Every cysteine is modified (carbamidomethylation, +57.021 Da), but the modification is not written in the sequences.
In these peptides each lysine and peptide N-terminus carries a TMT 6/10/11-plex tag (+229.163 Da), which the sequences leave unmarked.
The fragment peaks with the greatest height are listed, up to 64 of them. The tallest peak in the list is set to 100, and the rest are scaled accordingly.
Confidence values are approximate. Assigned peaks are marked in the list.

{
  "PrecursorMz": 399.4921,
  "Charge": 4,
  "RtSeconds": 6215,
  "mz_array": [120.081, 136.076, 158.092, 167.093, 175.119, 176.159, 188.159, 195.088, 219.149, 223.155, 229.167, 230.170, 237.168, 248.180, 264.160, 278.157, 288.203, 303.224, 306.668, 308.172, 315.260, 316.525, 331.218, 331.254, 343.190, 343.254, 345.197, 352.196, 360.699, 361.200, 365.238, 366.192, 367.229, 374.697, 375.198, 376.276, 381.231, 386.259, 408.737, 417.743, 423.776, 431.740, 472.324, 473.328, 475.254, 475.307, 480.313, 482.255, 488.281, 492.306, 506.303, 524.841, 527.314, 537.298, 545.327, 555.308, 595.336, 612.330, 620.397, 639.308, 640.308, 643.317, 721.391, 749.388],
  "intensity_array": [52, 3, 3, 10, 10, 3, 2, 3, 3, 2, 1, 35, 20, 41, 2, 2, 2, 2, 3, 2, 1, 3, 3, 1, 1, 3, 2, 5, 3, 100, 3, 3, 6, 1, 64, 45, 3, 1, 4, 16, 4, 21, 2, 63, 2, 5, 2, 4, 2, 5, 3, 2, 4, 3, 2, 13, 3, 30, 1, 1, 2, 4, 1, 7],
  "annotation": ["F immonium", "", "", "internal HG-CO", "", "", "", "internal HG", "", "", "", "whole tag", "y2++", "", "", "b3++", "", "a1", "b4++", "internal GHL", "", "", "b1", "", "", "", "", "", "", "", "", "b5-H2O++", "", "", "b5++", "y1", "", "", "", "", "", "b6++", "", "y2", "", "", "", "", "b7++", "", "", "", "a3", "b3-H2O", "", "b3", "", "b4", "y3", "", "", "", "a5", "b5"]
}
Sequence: TSHGHLIFPK (confidence 99%)
Cleavages seen: 8 of 9; Neutral mass: 1593.939 Da

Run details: The sample analysed here came from Homo sapiens. Experimental condition: material: lung tissue; clinical group: never-smoker lung adenocarcinoma without EGFR or ALK alteration; extract: tryptic peptides, high-pH reversed-phase fraction, global proteome; fraction: 7. The peptides come from proteins digested with trypsin. The peptide ions were fragmented by HCD; the mass spectrometer was Q Exactive.